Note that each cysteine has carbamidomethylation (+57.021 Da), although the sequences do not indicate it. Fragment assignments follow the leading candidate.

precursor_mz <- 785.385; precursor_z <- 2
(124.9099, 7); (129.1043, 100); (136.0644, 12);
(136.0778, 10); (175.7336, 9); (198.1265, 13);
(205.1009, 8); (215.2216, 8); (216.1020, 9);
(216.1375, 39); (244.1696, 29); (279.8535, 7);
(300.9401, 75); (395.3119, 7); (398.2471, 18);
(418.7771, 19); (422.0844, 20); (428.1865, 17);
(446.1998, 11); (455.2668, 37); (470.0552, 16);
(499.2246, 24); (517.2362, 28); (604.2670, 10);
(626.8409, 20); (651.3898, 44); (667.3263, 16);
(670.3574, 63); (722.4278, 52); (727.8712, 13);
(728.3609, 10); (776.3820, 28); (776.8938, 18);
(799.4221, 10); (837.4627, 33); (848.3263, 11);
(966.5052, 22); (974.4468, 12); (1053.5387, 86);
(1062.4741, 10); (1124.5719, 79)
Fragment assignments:
129.1043: y1-H2O
198.1265: internal SK-H2O
216.1375: internal SK
244.1696: y2
398.2471: y4
428.1865: b4-H2O
446.1998: b4
455.2668: y5
499.2246: b5-H2O
517.2362: b5
604.2670: b6
626.8409: y13++
651.3898: y7
670.3574: y14++
722.4278: y8
727.8712: y15++
776.3820: precursor-H2O++
837.4627: y9
966.5052: y10
1053.5387: y11
1124.5719: y12
Call: DDSKASEDAPVGPGPK
Match confidence: confident
Modified residues: none | Elemental formula: C65H104N18O27 | Matched intensity: 72% | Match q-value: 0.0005 | Residues the ladder does not order: P10-V11, P13-G14, P15-K16

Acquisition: Sample details: material: bacterial cells; medium: meat simulation medium; time: exponential growth phase. Protein digestion was performed with trypsin. Precursors were fragmented using HCD; instrument: Q Exactive HF-X.